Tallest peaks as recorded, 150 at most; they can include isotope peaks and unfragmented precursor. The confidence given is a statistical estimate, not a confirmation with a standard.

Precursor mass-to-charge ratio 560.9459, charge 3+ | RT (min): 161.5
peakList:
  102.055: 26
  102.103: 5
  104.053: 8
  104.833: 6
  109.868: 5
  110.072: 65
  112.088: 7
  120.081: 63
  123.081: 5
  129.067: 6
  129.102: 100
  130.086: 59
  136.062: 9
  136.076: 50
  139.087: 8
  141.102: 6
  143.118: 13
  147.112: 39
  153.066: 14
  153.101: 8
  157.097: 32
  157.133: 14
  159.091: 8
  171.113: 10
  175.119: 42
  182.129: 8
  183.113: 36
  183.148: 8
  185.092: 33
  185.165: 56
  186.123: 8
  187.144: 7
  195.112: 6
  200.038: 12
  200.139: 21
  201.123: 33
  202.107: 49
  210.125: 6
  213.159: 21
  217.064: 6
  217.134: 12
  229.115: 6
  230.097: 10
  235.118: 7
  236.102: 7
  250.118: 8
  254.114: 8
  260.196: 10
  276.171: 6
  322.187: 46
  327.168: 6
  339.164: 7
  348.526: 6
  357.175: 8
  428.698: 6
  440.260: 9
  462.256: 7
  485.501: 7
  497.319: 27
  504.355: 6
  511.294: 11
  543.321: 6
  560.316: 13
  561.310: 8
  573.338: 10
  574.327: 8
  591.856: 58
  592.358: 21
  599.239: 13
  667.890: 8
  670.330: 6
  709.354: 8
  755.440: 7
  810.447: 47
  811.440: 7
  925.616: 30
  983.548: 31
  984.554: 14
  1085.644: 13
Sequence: SPS[Phospho]M[Oxidation]PC[Carbamidomethyl]SVIRPILK
Estimated probability: 70%
Also possible: S[Phospho]PSM[Oxidation]PC[Carbamidomethyl]SVIRPILK, probability 25%
Localization is not certain.
Protein match: M-phase inducer phosphatase 2 (CDC25B, P30305)
Matched peaks for the leading candidate: 104.05 = imm. M, 112.09 = imm. R-NH3, 129.10 = y1-H2O, 130.09 = y1-NH3, 147.11 = y1, 157.10 = a2, 185.09 = b2, 187.14 = y3^2+, 254.11 = b3-H3PO4, 260.20 = y2, 543.32 = y9^2+, 591.86 = y10^2+, 592.36 = y10^2+ isotope, 925.62 = y8, 1085.64 = y9

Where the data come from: The sample analysed here came from Homo sapiens. Experimental condition: health: multiple myeloma; strain: AMO-1; extract: phosphopeptide enrichment (Fe3+-IMAC). Proteins were digested with trypsin. Precursors were fragmented using HCD; instrument: Q Exactive Plus.